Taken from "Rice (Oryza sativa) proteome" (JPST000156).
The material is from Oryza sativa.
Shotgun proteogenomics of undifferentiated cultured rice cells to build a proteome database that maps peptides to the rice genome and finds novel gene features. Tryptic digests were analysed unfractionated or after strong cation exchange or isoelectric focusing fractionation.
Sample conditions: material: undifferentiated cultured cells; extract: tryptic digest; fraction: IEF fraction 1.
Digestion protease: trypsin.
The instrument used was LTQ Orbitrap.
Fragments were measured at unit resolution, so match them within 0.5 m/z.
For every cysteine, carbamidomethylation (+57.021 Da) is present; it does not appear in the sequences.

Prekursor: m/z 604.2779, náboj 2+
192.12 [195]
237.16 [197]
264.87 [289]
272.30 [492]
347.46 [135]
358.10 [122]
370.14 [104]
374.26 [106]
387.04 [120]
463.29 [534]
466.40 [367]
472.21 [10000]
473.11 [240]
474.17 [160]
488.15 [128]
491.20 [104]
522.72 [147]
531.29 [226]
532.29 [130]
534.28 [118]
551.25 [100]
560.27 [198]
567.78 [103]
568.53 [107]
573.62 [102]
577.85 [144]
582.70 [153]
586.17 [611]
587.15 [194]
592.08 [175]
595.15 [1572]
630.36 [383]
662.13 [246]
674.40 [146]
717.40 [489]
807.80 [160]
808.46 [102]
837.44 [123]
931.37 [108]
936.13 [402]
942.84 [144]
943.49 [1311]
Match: YTPESPADATR (prob. 95%)
Mods: none; Formula: C51H78N14O20; Monoisotopic mass: 1206.5517 Da; Explained intensity: 68%; Cleavages seen: 3 of 10; Precursor neutral mass: 1206.541 Da; Residues whose order the peaks leave open: Y1-T2, P3-E4, P6-R11
Fragment ions: {"630.36": "y6", "717.40": "y7", "943.49": "y9", "472.21": "y9^2", "463.29": "a4", "595.15": "precursor-H2O^2"}